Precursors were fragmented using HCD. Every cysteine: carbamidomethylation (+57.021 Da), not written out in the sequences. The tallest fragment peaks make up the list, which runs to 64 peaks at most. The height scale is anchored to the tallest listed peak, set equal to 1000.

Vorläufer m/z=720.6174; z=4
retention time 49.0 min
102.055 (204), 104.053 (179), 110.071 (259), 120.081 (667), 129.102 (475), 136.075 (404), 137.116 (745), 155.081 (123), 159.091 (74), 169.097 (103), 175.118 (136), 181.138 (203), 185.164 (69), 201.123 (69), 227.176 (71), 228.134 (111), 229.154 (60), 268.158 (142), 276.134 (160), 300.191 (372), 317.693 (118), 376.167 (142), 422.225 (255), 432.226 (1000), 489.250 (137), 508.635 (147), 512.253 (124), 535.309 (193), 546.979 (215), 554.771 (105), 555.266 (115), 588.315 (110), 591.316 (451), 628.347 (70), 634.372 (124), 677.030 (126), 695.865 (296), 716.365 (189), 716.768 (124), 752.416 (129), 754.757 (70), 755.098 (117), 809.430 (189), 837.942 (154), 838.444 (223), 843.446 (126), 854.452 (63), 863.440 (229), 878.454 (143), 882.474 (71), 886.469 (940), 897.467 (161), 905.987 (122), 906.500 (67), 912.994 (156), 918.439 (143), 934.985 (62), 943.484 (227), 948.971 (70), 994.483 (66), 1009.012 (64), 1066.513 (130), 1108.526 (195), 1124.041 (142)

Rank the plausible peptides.
RQHIVNDMNPGNLHLFINAYNSRR
Assignment confidence: near certain
Other candidates: none in contention

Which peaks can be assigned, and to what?
175.12 is y1, 695.87 is y11(2+), 752.42 is y12(2+), 809.43 is y13(2+), 837.94 is y14(2+), 886.47 is y15(2+), 591.32 is y15(3+), 943.48 is y16(2+), 1009.01 is y17(2+), 1066.51 is y18(2+), 422.23 is b3, 535.31 is b4, 268.16 is b4(2+), 634.37 is b5, 317.69 is b5(2+), 863.44 is b7, 432.23 is b7(2+), 994.48 is b8, 1108.53 is b9, 554.77 is b9(2+), 716.37 is prec-17(4+), 155.08 is int PG, 228.13 is int NL, 104.05 is M immonium, 110.07 is H immonium, 120.08 is F immonium, 136.08 is Y immonium, 838.44 is y14(2+) M+1

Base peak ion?
Peak at m/z 432.226, assigned b7(2+): the first 7 residues (RQHIVND), charge 2+.

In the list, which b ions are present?
b3, b4, b5, b7, b8 and b9.